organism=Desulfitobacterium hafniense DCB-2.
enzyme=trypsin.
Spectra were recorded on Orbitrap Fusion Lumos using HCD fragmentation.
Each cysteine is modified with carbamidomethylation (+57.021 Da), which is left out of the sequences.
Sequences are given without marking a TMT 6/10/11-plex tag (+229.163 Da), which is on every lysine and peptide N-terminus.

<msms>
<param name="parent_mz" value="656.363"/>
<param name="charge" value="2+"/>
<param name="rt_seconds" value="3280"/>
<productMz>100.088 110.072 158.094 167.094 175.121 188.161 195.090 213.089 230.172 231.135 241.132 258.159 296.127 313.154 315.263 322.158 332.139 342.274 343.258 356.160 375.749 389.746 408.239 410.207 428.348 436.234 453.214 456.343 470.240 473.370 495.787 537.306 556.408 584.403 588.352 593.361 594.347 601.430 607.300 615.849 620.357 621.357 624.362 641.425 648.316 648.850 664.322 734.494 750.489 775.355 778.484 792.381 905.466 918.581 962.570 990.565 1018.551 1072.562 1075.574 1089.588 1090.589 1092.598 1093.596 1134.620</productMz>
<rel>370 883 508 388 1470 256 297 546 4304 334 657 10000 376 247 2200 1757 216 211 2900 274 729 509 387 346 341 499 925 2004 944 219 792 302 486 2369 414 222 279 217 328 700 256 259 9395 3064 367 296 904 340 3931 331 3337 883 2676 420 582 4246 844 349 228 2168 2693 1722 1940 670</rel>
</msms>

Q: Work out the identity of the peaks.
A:
* 258.16 = y2-CH4SO
* 624.36 = precursor-CH4SO^2
* 230.17 = cleaved tag
* 990.57 = b7
* 750.49 = a5
* 778.48 = b5
* 641.43 = b4
* 343.26 = b1
* 905.47 = y8-CH4SO
* 584.40 = b3
* 315.26 = a1
* 456.34 = b2
* 322.16 = y2
* 175.12 = y1
* 470.24 = y4-CH4SO
* 664.32 = y6-CH4SO
* 110.07 = immonium H
* 792.38 = y7-CH4SO
* 495.79 = b7^2
* 962.57 = a7
* 389.75 = b5^2
* 158.09 = y1-NH3
* 436.23 = LQGH internal
* 556.41 = a3
* 428.35 = a2
* 607.30 = y5-CH4SO

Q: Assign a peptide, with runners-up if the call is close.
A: ILQGHPDM(+15.99)R
Estimated probability: 99%
Runners-up: n/a

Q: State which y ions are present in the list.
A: y1 and y2.